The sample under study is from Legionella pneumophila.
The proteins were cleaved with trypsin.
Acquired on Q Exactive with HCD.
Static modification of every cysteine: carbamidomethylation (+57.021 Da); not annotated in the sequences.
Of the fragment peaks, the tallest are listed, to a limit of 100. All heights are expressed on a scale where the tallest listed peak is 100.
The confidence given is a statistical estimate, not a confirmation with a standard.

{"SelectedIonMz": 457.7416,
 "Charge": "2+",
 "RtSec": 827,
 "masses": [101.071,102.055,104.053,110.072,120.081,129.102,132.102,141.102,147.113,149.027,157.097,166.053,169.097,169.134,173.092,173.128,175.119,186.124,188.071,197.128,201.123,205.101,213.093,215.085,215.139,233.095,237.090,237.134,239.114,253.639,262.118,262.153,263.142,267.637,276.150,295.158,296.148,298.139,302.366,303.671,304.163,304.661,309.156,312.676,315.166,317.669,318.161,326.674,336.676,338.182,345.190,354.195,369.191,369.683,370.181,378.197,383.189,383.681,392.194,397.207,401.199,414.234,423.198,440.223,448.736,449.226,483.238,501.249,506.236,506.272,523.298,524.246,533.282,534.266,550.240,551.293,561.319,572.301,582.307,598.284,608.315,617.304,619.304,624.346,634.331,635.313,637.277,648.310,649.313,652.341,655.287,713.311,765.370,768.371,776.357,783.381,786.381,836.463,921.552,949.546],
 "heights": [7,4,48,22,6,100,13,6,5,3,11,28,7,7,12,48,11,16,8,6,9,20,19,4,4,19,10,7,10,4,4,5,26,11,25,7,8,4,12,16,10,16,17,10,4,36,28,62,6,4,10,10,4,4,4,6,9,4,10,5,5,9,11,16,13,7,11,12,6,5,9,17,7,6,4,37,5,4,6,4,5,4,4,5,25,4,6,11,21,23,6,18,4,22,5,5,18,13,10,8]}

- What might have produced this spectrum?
  1) KGEVHTML (confidence 99%)

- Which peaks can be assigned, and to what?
  102.055 immonium E
104.053 immonium M
110.072 immonium H
132.102 y1
169.097 b2-NH3
186.124 b2
205.101 internal TM-CO
215.085 internal TM-H2O
233.095 internal TM
237.134 internal VH
239.114 internal HT
263.142 y2
267.637 b5-NH3^2
276.150 b5^2
298.139 b3-NH3
315.166 b3
317.669 b6-H2O^2
318.161 b6-NH3^2
326.674 b6^2
338.182 internal VHT
383.189 b7-H2O^2
383.681 b7-NH3^2
392.194 b7^2
397.207 b4-NH3
414.234 b4
423.198 internal GEVH
448.736 precursor-H2O^2
449.226 precursor-NH3^2
483.238 y4-H2O
501.249 y4
523.298 a5
533.282 b5-H2O
534.266 b5-NH3
551.293 b5
582.307 y5-H2O
624.346 a6
634.331 b6-H2O
635.313 b6-NH3
652.341 b6
765.370 b7-H2O
768.371 y7-H2O
783.381 b7
786.381 y7